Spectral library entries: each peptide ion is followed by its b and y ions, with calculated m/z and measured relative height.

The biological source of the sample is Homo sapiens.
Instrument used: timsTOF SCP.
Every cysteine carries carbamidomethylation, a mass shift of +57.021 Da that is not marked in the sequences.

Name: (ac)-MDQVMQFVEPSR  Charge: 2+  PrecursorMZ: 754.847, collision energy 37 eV
359.2037 / 100 [y3]
417.1439 / 93 [b3]
488.2463 / 76 [y4]
516.2123 / 88 [b4]
587.3148 / 44 [y5]
647.2527 / 41 [b5]
734.3832 / 29 [y6]
775.3113 / 36 [b6]
862.4418 / 36 [y7]
922.3798 / 32 [b7]
993.4822 / 14 [y8]
1092.5507 / 43 [y9]

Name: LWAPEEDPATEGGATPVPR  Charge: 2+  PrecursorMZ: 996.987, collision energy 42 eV
272.1717 / 94 [y2]
300.1707 / 70 [b2]
371.2078 / 100 [b3]
468.2929 / 40 [y4]
569.3406 / 93 [y5]
754.4206 / 68 [y8]
841.3727 / 36 [b7]
1152.6007 / 64 [y12]
1525.6805 / 80 [b15]

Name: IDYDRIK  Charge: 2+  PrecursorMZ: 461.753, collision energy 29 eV
229.1183 / 37 [b2]
416.2980 / 44 [y3]
531.3250 / 44 [y4]
663.3097 / 58 [b5]
694.3882 / 100 [y5]
776.3937 / 69 [b6]
809.4152 / 53 [y6]

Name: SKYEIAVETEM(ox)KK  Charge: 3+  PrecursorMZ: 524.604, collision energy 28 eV
391.1917 / 90 [y6²⁺]
422.2432 / 74 [y3]
532.7864 / 100 [y9²⁺]
551.2858 / 18 [y4]
652.3334 / 29 [y5]
678.8394 / 92 [y11²⁺]
692.3614 / 65 [b6]
781.3760 / 86 [y6]
951.4816 / 33 [y8]

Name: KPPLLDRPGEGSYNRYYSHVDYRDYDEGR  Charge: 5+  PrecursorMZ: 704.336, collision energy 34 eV
361.1830 / 58 [y3]
410.7556 / 89 [b7²⁺]
537.2360 / 100 [y8²⁺]
639.2733 / 28 [y5]
712.8131 / 66 [y11²⁺]
756.3291 / 37 [y12²⁺]

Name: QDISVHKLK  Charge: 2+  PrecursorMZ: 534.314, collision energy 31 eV
244.0928 / 29 [b2]
357.1768 / 33 [b3]
388.2918 / 42 [y3]
444.2089 / 14 [b4]
525.3508 / 36 [y4]
543.2773 / 21 [b5]
680.3362 / 20 [b6]
711.4512 / 100 [y6]
824.5353 / 25 [y7]
921.5153 / 24 [b8]

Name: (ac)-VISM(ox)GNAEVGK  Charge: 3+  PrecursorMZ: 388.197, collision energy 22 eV
303.2027 / 41 [y3]
309.1663 / 57 [y6²⁺]
337.6770 / 44 [y7²⁺]
489.2378 / 28 [b4]
546.2592 / 49 [b5]
617.3253 / 31 [y6]
674.3468 / 100 [y7]

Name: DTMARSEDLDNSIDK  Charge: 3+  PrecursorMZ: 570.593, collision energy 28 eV
346.1665 / 81 [y6²⁺]
462.2558 / 64 [y4]
567.7402 / 88 [b10²⁺]
575.2606 / 45 [b5]
576.2988 / 57 [y5]
646.3099 / 74 [y11²⁺]
681.8284 / 89 [y12²⁺]
691.3257 / 100 [y6]
747.3486 / 98 [y13²⁺]
791.3352 / 43 [b7]
797.8725 / 63 [y14²⁺]
906.3622 / 27 [b8]
919.4367 / 26 [y8]

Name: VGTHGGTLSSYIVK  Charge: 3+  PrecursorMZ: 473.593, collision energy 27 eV
246.1812 / 47 [y2]
305.6508 / 60 [b7²⁺]
348.7000 / 57 [y6²⁺]
359.2653 / 70 [y3]
362.1928 / 53 [b8²⁺]
395.2037 / 43 [b4]
405.7089 / 62 [b9²⁺]
449.2249 / 60 [b10²⁺]
452.2252 / 58 [b5]
509.2467 / 22 [b6]
512.7873 / 21 [y10²⁺]
522.3286 / 70 [y4]
581.3168 / 57 [y11²⁺]
609.3607 / 100 [y5]
610.2944 / 72 [b7]
631.8406 / 62 [y12²⁺]
660.3513 / 72 [y13²⁺]
696.3926 / 62 [y6]
723.3784 / 61 [b8]
809.4767 / 19 [y7]
810.4105 / 52 [b9]
897.4424 / 48 [b10]
910.5244 / 19 [y8]
967.5459 / 48 [y9]
1024.5674 / 28 [y10]
1060.5059 / 12 [b11]
1173.5898 / 5 [b12]

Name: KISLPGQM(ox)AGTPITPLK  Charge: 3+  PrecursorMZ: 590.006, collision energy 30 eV
436.2390 / 100 [b8²⁺]
458.2973 / 66 [y4]
471.7575 / 70 [b9²⁺]
571.3813 / 17 [y5]
596.3766 / 14 [b6]
663.8579 / 57 [y13²⁺]
668.4341 / 69 [y6]
724.4352 / 39 [b7]
826.5033 / 53 [y8]
999.5292 / 46 [b10]

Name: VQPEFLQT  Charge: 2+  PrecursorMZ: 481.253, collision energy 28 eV
361.2082 / 49 [y3]
454.2296 / 65 [b4]
601.2980 / 100 [b5]
714.3821 / 12 [b6]
734.3719 / 75 [y6]
842.4407 / 55 [b7]
862.4305 / 43 [y7]